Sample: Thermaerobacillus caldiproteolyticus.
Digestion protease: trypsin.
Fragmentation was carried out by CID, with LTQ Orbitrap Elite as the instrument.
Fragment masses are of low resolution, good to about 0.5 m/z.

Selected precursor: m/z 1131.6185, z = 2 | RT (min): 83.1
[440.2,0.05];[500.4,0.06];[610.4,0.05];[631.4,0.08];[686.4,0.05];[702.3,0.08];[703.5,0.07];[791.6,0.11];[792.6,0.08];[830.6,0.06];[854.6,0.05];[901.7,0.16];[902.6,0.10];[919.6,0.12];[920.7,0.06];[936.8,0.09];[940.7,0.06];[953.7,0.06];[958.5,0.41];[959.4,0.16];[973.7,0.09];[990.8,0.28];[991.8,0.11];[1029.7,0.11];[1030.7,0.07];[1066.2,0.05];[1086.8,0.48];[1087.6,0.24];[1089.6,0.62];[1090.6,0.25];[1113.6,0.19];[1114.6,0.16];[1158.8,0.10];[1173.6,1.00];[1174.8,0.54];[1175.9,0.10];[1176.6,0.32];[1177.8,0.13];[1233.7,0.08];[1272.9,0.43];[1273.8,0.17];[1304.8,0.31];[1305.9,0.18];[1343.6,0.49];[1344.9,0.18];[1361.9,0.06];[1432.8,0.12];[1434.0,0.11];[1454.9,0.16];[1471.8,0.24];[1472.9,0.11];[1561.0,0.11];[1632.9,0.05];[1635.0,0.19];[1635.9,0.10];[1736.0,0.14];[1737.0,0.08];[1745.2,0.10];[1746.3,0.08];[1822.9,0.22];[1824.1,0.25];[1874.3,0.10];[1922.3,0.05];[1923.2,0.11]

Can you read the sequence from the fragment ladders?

A precursor at m/z 1131.6185 with charge 2+ means a neutral mass of 2261.222 Da.

y series, C-terminal residue first, counted from water plus a proton (19.018):
y? 631.4: +612.4 = unidentified residues
y? 702.3: +70.9 = A
y? 830.6: +128.3 = K/Q
y? 958.5: +127.9 = a mass that would fit K/Q, or A + G
y? 1029.7: +71.2 = A
y? 1086.8: +57.1 = G
y? 1173.6: +86.8 = S
y? 1272.9: +99.3 = V
y? 1343.6: +70.7 = A
y? 1471.8: +128.2 = K/Q
y? 1635.0: +163.2 = Y
y? 1736.0: +101.0 = T
y? 1822.9: +86.9 = S
y? 1922.3: +99.4 = V
Last y -> MH+ (whole peptide): 339.9 = unidentified residues

Take a proton (1.007) as the start and read the b series from the N-terminus:
b? 440.2: +439.2 = unidentified residues
b? 791.6: +351.4 = unidentified residues
b? 919.6: +128.0 = K/Q
b? 990.8: +71.2 = A
b? 1089.6: +98.8 = V
b? 1176.6: +87.0 = S
b? 1233.7: +57.1 = G
b? 1304.8: +71.1 = A
b? 1361.9: +57.1 = G
b? 1432.8: +70.9 = A
b? 1561.0: +128.2 = K/Q
b? 1745.2: +184.2 = a mass that would fit A + L/I, or P + S
b? 1874.3: +129.1 = E
Step from the last b ion to MH+ less water: 369.9 = unidentified residues

Between the cleavages of b 1745.2 and y 631.4, by the precursor mass: 113.4 = L/I

Sequence with mass gaps: [gap 339.9]VSTY(K/Q)AVSGAGA(K/Q)ALE[gap 369.9]. L = Leu or Ile.

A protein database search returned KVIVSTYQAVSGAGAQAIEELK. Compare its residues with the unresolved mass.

The gap of 339.9 is KVI, calculated 340.247.
The gap of 369.9 is ELK, calculated 370.222.
Its calculated mass is 2261.227 Da, and the precursor gives 2261.222.

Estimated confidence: 0.99
Peaks accounted for:
y5: 631.4
y6: 702.3
y7: 830.6
y9: 958.5
y10: 1029.7
y11: 1086.8
y12: 1173.6
y13: 1272.9
y14: 1343.6
y15: 1471.8
y16: 1635.0
y17: 1736.0
y18: 1822.9
y19: 1922.3
b4: 440.2
b7: 791.6
b8: 919.6
b9: 990.8
b10: 1089.6
b11: 1176.6
b12: 1233.7
b13: 1304.8
b14: 1361.9
b15: 1432.8
b16: 1561.0
b18: 1745.2
b19: 1874.3
y4-H2O: 500.4
y9-H2O: 940.7
y15-NH3: 1454.9
b6-H2O: 610.4
b9-NH3: 973.7
b11-H2O: 1158.8
y8 or b8-H2O: 901.7
b8 M+1: 920.7
y9 M+1: 959.4
b9 M+1: 991.8
y10 M+1: 1030.7
y11 M+1: 1087.6
b10 M+1: 1090.6
y12 M+1: 1174.8
b11 M+1: 1177.8
y13 M+1: 1273.8
b13 M+1: 1305.9
y15 M+1: 1472.9
y16 M+1: 1635.9
y17 M+1: 1737.0
b18 M+1: 1746.3